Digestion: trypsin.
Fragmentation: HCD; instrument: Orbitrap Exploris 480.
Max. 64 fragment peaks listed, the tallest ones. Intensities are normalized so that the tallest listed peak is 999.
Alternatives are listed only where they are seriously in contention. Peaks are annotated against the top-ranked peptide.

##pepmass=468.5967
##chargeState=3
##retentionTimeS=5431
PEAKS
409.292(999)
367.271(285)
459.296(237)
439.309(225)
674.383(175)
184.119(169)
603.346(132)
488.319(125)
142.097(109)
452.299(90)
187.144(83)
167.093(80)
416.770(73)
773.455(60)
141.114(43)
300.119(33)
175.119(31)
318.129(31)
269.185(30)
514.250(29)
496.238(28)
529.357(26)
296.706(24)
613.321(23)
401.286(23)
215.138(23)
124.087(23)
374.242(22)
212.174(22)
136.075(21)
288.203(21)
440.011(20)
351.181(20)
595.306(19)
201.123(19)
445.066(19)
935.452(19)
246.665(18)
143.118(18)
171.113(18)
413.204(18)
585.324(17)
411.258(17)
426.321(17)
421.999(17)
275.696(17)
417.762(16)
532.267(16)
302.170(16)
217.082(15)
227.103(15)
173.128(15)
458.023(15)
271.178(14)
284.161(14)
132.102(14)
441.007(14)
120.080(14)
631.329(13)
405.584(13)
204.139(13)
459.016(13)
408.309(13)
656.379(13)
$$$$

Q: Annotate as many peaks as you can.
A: 175.119 -> y1, 288.203 -> y2, 401.286 -> y3, 488.319 -> y4, 603.346 -> y5, 674.383 -> y6, 773.455 -> y7, 215.138 -> b2, 302.170 -> b3, 532.267 -> b5, 631.329 -> b6, 271.178 -> y2-NH3, 656.379 -> y6-H2O, 284.161 -> b3-H2O, 413.204 -> b4-H2O, 514.250 -> b5-H2O, 613.321 -> b6-H2O, 187.144 -> a2, 300.119 -> internal-SET-H2O, 318.129 -> internal-SET

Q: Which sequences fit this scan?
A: TLSETVVADSLLR (0.99)

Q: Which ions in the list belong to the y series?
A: y1, y2, y3, y4, y5, y6 and y7.

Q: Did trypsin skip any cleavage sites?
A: Zero missed sites.

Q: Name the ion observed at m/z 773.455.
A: mz=773.455; ion=y7; description=the last 7 residues (VADSLLR), charge 1+

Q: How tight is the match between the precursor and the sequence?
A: The error is +1.1 ppm relative to the theoretical m/z of 468.5962.